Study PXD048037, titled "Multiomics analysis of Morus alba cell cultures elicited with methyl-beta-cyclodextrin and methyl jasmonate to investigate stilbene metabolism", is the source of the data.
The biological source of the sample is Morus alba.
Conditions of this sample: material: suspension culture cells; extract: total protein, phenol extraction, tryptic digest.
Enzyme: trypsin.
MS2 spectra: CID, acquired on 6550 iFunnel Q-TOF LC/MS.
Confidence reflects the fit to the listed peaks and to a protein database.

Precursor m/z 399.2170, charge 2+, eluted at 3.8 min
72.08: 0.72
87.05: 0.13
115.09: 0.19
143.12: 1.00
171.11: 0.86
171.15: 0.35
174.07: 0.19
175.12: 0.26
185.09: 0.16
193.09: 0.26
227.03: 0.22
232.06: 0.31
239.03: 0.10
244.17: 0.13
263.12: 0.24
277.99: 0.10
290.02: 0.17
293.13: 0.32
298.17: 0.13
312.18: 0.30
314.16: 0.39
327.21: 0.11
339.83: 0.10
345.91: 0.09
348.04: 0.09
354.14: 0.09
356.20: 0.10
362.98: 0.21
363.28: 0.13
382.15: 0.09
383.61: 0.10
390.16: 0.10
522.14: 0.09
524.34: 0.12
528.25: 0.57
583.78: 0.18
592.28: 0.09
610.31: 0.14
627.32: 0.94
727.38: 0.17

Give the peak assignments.
| m/z | ion |
|---|---|
| 175.12 | y1 |
| 312.18 | y2 |
| 528.25 | y4 |
| 627.32 | y5 |
| 314.16 | y5^2 |
| 171.11 | b2 |
| 143.12 | a2 |
| 354.14 | SEH internal |
| 72.08 | imm. V |

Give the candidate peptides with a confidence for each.
1. AVVSEHR, 0.95

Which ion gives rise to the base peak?
The peak at m/z 143.12 is the ion a2, which here means the first 2 residues (AV), charge 1+, minus CO.

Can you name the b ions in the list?
b2.

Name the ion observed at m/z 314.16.
What appears at m/z 314.16 is y5^2, namely the last 5 residues (VSEHR), charge 2+.

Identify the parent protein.
CBS domain-containing protein CBSX3 (L484_022685, W9R5S5, Morus notabilis), residues 185 to 191.